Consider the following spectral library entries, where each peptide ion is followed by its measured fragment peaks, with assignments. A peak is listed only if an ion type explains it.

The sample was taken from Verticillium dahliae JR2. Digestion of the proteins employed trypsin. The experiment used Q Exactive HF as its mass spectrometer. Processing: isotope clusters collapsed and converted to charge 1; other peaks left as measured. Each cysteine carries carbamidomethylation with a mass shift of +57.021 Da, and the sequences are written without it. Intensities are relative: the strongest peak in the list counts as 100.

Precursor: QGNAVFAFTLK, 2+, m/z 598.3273
84.045:22% Imm-Q-NH3
84.081:32% Imm-K-NH3
86.097:100% Imm-L/I
101.072:17% a1+
120.081:45% Imm-F
129.102:57% y1-H2O+
130.086:20% y1-NH3+
143.118:36% internal AV-CO
147.113:34% y1+
158.092:10% a2+
168.077:18% b2-H2O+
169.061:16% b2-NH3+
171.112:9% internal AV
186.087:21% b2+
215.138:8% internal TL
219.113:10% internal FA
260.197:20% y2+
283.104:97% b3-NH3+
300.128:9% b3+
320.162:10% internal AFT
353.157:11% b4-H2O+
354.140:65% b4-NH3+
361.244:23% y3+
508.311:15% y4+
579.349:21% y5+
726.419:70% y6+
825.488:28% y7+
896.522:10% y8+
Conf.: 99%